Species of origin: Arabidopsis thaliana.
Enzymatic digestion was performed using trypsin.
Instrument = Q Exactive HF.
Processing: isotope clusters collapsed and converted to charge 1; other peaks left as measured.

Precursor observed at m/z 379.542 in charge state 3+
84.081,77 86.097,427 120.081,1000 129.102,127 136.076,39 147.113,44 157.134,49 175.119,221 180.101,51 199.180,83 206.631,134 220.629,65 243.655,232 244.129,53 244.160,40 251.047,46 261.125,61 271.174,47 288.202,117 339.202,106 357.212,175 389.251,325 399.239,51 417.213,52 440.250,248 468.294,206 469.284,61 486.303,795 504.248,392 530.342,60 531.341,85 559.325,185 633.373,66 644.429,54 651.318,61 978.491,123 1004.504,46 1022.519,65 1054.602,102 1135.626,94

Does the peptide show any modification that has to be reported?
Yes, the peptide carries oxidation on M4.

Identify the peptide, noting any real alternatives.
1. DKLM[+15.9949]FPTLR	secure

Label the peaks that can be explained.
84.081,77 [K-NH3 immonium] 86.097,427 [L/I immonium] 120.081,1000 [F immonium] 129.102,127 [unassigned] 136.076,39 [unassigned] 147.113,44 [unassigned] 157.134,49 [unassigned] 175.119,221 [y(1)] 180.101,51 [unassigned] 199.180,83 [unassigned] 206.631,134 [unassigned] 220.629,65 [unassigned] 243.655,232 [y(4)++] 244.129,53 [b(2)] 244.160,40 [unassigned] 251.047,46 [unassigned] 261.125,61 [internal LM[+15.9949]] 271.174,47 [y(2)-NH3] 288.202,117 [y(2)] 339.202,106 [b(3)-H2O] 357.212,175 [b(3)] 389.251,325 [y(3)] 399.239,51 [unassigned] 417.213,52 [unassigned] 440.250,248 [b(4)-CH4SO] 468.294,206 [y(4)-H2O] 469.284,61 [unassigned] 486.303,795 [y(4)] 504.248,392 [b(4)] 530.342,60 [unassigned] 531.341,85 [unassigned] 559.325,185 [unassigned] 633.373,66 [y(5)] 644.429,54 [unassigned] 651.318,61 [b(5)] 978.491,123 [unassigned] 1004.504,46 [unassigned] 1022.519,65 [unassigned] 1054.602,102 [unassigned] 1135.626,94 [unassigned]

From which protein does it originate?
Topless-related protein 3 (TPR3, Q84JM4), residues 159 to 167; number of other genes with the same peptide: 1.

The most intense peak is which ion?
That's F immonium at m/z 120.081, in other words the immonium ion of phenylalanine.